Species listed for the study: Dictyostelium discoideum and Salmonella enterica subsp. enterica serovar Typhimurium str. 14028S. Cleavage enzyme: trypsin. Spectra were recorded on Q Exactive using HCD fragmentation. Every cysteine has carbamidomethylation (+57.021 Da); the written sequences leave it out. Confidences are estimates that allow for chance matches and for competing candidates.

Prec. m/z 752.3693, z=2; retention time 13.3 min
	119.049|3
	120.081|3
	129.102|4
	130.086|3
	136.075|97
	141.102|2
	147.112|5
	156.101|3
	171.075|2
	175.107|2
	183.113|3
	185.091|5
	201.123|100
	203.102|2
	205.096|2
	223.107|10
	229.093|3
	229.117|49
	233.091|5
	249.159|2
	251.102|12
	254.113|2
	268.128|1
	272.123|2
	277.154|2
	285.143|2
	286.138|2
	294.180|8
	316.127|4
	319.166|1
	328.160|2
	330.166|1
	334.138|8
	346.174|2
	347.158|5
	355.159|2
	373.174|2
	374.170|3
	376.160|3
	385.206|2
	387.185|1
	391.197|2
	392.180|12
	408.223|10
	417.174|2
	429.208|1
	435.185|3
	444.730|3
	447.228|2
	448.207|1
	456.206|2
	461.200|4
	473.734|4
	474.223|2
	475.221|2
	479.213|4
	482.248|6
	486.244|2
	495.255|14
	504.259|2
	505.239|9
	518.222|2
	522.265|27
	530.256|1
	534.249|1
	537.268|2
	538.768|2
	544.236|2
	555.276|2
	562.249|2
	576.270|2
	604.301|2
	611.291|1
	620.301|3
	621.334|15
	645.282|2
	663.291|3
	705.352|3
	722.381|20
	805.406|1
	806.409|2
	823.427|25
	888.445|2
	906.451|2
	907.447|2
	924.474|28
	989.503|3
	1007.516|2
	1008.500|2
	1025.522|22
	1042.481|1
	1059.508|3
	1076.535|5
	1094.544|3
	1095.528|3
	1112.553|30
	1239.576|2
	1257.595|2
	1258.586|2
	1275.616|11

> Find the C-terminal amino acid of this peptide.
K, that is, lysine.

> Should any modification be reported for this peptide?
No.

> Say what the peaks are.
120.081 imm. F
129.102 y(1)-H2O
130.086 y(1)-NH3
136.075 imm. Y
147.112 y(1)
175.107 TT-CO internal
185.091 TT-H2O internal
201.123 a(2)
203.102 TT internal
223.107 YS-CO internal
229.093 NN internal
229.117 b(2)
233.091 YS-H2O internal
251.102 YS internal
277.154 y(2)-NH3
294.180 y(2)
328.160 VNN internal
374.170 b(3)-H2O
376.160 NNF internal
391.197 y(3)-NH3
392.180 b(3)
408.223 y(3)
429.208 TVNN internal
461.200 b(4)-H2O
479.213 b(4)
504.259 y(9)-H2O++
505.239 y(4)-NH3
522.265 y(4)
562.249 b(5)-H2O
604.301 y(5)-NH3
621.334 y(5)
663.291 b(6)-H2O
705.352 y(6)-NH3
722.381 y(6)
823.427 y(7)
907.447 y(8)-NH3
924.474 y(8)
1007.516 y(9)-H2O
1008.500 y(9)-NH3
1025.522 y(9)
1094.544 y(10)-H2O
1095.528 y(10)-NH3
1112.553 y(10)
1257.595 y(11)-H2O
1258.586 y(11)-NH3
1275.616 y(11)

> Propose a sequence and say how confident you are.
DIYSTTTTVNNFK
How sure: confident
Competing matches: none

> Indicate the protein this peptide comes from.
Bifunctional purine synthesis protein purC/E (purC/E, Q54QE4, Dictyostelium discoideum), residues 63 to 75.